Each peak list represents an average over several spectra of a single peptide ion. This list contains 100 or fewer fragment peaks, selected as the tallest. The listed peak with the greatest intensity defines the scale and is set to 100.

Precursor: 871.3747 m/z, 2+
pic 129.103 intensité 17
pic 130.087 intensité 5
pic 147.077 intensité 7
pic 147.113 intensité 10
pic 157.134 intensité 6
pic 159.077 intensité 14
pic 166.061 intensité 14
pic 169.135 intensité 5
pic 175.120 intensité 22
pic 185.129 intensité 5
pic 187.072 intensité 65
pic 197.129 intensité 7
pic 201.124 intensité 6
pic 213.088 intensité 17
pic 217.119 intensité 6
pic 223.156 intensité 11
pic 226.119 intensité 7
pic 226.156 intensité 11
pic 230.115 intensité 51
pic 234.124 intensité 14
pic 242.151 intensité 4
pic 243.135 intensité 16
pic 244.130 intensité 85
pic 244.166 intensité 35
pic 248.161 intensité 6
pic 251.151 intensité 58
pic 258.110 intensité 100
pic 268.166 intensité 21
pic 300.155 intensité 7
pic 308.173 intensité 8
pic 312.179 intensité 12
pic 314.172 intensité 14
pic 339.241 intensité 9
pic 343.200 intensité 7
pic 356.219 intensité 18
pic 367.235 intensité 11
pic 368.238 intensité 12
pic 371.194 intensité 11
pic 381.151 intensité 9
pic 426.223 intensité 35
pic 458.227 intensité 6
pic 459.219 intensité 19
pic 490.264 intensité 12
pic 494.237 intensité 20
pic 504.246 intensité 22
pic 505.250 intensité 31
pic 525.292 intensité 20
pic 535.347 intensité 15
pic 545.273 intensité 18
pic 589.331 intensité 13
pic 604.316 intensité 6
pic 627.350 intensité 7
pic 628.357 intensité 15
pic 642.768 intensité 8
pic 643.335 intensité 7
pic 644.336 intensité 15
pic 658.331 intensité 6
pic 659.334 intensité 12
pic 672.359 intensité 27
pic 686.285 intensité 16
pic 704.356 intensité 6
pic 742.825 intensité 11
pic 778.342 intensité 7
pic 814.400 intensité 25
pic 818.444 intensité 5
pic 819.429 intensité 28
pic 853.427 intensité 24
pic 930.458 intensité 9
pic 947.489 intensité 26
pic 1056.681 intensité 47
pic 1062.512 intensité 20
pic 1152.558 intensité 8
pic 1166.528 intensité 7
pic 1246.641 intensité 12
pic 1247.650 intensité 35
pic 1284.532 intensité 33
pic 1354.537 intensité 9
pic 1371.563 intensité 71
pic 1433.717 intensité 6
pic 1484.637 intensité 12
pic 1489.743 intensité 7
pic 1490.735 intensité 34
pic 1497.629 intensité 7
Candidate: DAALSC(+119.00)DQFFVNHR
ID confidence: 99%
Elemental formula: C73H108N22O24S2
Theoretical neutral mass: 1740.7348 Da
Cleavages seen: 12 of 13
Stretches of unproven order: D1-A2
Peak labels: 258.110: b3; 1371.563: y10; 187.072: b2; 230.115: a3; 426.223: y3; 1284.532: y9; 819.429: y6; 672.359: y5; 947.489: y7; 175.120: y1; 525.292: y4; 1062.512: y8; 686.285: y10^2; 159.077: a2; 1484.637: y11; 312.179: y2; 742.825: y11^2; 371.194: b4; 1354.537: y10-NH3; 930.458: y7-NH3; 642.768: y9^2; 343.200: a4; 778.342: y12^2; 201.124: internal LS; 458.227: b5; 157.134: internal AL-CO; 185.129: internal AL

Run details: Material from Escherichia coli was analysed. The fragments were produced by HCD.